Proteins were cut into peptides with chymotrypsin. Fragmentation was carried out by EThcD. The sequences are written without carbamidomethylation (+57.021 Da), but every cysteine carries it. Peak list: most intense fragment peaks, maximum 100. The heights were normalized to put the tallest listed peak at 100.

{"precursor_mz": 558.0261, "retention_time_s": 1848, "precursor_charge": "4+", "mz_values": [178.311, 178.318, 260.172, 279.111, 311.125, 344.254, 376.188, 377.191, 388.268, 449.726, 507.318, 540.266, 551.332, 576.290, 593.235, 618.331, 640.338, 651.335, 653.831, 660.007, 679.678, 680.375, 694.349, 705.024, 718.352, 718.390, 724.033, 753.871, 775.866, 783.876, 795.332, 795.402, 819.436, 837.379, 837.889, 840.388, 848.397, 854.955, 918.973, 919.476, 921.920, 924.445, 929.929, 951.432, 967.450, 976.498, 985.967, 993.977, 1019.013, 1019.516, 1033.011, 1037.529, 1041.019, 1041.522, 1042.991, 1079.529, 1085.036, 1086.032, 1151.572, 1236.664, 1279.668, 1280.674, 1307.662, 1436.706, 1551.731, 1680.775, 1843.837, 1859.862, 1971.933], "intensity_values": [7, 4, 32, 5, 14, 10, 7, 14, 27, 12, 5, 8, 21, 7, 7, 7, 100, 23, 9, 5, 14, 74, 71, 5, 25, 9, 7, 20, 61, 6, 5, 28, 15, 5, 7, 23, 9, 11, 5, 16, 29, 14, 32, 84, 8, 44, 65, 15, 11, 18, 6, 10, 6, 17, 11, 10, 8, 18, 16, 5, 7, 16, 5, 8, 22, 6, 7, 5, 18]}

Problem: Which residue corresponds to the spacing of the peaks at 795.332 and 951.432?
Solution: Between the peaks lies a gap of 156.100, matching arginine (R), for which the residue mass is 156.101.

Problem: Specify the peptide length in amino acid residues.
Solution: 18 amino acid residues.

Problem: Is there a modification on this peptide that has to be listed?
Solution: No, none to report.

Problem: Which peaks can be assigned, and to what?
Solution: 967.450 y8 | 783.876 y13²⁺ | 848.397 y14²⁺ +E | 929.929 y15²⁺ +Y | 993.977 y16²⁺ +K | 279.111 z2 +EF | 593.235 z5 +AEN | 795.332 z7 +TT | 951.432 z8 +R | 1079.529 z9 +K | 540.266 z9²⁺ | 653.831 z11²⁺ +IN | 718.352 z12²⁺ +E | 775.866 z13²⁺ +D | 840.388 z14²⁺ +E | 921.920 z15²⁺ +Y | 985.967 z16²⁺ +K | 1042.991 z17²⁺ +N | 260.172 c2 +KN | 388.268 c3 +K | 551.332 c4 +Y | 680.375 c5 +E | 795.402 c6 +D | 924.445 c7 +E | 1037.529 c8 +I | 1151.572 c9 +N | 576.290 c9²⁺ | 1279.668 c10 +K | 640.338 c10²⁺ | 718.390 c11²⁺ +R | 819.436 c13²⁺ +TT | 854.955 c14²⁺ +A | 919.476 c15²⁺ +E | 976.498 c16²⁺ +N | 651.335 c16³⁺ | 1041.019 c17²⁺ +E | 694.349 c17³⁺ | 1307.662 z11+H | 1436.706 z12+H | 1551.731 z13+H | 1680.775 z14+H | 1843.837 z15+H | 1971.933 z16+H

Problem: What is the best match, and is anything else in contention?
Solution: KNKYEDEINKRTTAENEF - 99%

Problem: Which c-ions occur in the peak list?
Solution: c2, c3, c4, c5, c6, c7, c8, c9, c10, c11, c13, c14, c15, c16 and c17.